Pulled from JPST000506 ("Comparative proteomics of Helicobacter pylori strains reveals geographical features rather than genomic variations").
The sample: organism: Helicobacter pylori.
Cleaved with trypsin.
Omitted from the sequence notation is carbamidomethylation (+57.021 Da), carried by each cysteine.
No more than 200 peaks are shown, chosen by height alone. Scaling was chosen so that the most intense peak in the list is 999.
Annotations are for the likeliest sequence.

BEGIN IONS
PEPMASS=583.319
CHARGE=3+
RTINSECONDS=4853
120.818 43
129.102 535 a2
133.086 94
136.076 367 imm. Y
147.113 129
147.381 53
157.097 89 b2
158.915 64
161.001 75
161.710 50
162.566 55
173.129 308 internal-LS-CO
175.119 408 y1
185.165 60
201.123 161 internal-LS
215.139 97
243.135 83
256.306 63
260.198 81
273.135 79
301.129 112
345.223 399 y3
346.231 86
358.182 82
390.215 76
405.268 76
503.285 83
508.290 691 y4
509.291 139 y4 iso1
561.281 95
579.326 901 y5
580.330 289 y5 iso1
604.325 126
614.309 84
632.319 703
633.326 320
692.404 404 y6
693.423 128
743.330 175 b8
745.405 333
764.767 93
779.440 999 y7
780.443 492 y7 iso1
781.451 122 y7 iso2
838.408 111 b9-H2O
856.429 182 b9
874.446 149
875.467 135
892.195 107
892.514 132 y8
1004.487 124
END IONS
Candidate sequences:
- GVGNNSVDILSIAYGLR (firm)
Cleavages seen: 9 of 16
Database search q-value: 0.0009
Order not shown by the fragments: G1-V2, G3-D8, G15-L16